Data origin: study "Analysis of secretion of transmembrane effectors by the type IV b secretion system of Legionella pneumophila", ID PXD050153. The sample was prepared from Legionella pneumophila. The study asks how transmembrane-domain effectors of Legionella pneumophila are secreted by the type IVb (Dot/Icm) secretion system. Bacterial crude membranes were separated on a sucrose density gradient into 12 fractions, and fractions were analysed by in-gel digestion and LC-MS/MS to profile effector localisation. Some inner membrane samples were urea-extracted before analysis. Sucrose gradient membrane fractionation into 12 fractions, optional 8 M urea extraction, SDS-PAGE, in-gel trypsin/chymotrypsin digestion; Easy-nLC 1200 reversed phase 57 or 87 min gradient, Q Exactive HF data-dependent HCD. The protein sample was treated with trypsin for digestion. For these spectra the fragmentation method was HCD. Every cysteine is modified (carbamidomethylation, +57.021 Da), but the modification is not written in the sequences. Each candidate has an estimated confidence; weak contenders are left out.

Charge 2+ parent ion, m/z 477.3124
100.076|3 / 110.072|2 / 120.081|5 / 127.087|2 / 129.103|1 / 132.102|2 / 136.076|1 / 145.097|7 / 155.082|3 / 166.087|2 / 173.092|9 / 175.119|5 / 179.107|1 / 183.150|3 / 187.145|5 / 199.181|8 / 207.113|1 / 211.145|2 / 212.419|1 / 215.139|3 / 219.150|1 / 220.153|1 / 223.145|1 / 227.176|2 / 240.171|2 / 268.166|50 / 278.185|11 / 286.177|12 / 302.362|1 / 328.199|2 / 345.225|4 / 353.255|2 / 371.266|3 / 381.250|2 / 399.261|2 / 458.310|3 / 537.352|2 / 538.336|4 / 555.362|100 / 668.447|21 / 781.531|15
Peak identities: 175.12 is y1 +R; 345.23 is y3 +GI; 458.31 is y4 +I; 555.36 is y5 +P; 278.19 is y5²⁺; 668.45 is y6 +I; 781.53 is y7 +I; 173.09 is b2 +AT; 286.18 is b3 +I; 399.26 is b4 +I; 328.20 is y3-NH3; 538.34 is y5-NH3; 155.08 is b2-H2O; 268.17 is b3-H2O; 381.25 is b4-H2O; 145.10 is a2; 371.27 is a4; 183.15 is internal-IP-CO; 187.15 is internal-TI-CO; 199.18 is internal-II-CO; 211.15 is internal-IP; 215.14 is internal-TI; 227.18 is internal-II
Possible peptides:
  ATIIPIGIR | confident
Modifications: none; Elemental formula: C44H80N12O11; Theoretical neutral mass: 952.6070 Da; Mass error: +3.5 ppm; Cleavages seen: 6 of 8; Neutral mass: 952.610 Da